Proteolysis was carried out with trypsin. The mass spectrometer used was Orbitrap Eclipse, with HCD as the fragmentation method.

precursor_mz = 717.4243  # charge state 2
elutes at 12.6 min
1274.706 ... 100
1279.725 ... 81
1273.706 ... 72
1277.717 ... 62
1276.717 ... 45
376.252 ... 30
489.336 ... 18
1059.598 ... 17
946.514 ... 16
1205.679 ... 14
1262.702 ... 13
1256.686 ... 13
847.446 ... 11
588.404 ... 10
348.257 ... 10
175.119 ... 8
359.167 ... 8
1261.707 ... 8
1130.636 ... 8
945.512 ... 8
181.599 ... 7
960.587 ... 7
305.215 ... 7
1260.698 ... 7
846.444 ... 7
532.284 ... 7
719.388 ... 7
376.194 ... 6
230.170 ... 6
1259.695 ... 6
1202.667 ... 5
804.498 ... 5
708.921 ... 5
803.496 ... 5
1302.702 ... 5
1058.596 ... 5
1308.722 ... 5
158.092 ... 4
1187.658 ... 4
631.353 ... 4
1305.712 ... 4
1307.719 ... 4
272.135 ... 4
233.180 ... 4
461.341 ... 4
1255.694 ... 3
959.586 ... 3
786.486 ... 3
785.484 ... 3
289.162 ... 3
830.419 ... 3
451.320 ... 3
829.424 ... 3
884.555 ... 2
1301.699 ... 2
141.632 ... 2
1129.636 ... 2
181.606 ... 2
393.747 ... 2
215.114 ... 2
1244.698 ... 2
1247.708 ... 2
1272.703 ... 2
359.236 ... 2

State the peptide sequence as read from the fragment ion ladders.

Precursor (2+) at m/z 717.4243: neutral mass 1432.834 Da.

Start at 19.018 (water plus a proton) and follow the y series from the C-terminus:
y1 175.119: +156.101 = R
y ion 289.162: +114.043 = a gap consistent with N, or G + G
y ion 376.194: +87.032 = S
y ion 532.284: +156.090 = a gap, perhaps R, or G + V
y ion 631.353: +99.069 = V
y ion 846.444: +215.091 = a gap, perhaps N + T, or Q + S
y ion 945.512: +99.068 = V
y ion 1058.596: +113.084 = L/I
Spacing between the final y ion and MH+: 375.25 = A with the terminal +304.21

b series from the N-terminal end, starting value H+ (1.007):
b1 376.252: +375.245 = A with the terminal +304.21
b2 489.336: +113.084 = L/I
b3 588.404: +99.068 = V
b5 803.496: +215.092 = a gap, perhaps N + T, or Q + S
b ion 959.586: +156.090 = a gap, perhaps R, or G + V

Between the cleavages of b 959.586 and y 532.284, by the precursor mass: 57.02 = G
Between the cleavages of b 959.586 and y 376.194, by the precursor mass: 99.07 = V

That gives (tmtpro)-ALV<215.092>VGVS<114.043>R; these steps do not settle the rest. Mass does not tell L from I, so L stands for either.

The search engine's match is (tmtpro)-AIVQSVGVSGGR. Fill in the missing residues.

- QS: calculated 215.091, observed 215.092
- GG: calculated 114.043, observed 114.043
The peptide's calculated mass is 1432.832 Da.

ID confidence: near certain, 99%
Labelled peaks:
- b1, 376.252
- b2, 489.336
- b3, 588.404
- a1, 348.257
- y1, 175.119
- y4-17, 359.167
- y10, 945.512
- intact tag, 305.215
- y9, 846.444
- y6, 532.284
- y4, 376.194
- b5, 803.496
- y11, 1058.596
- y1-17, 158.092
- y7, 631.353
- y3-17, 272.135
- a2, 461.341
- b7, 959.586
- b5-18, 785.484
- y3, 289.162
- y9-17, 829.424
- b6-18, 884.555
- y2-17, 215.114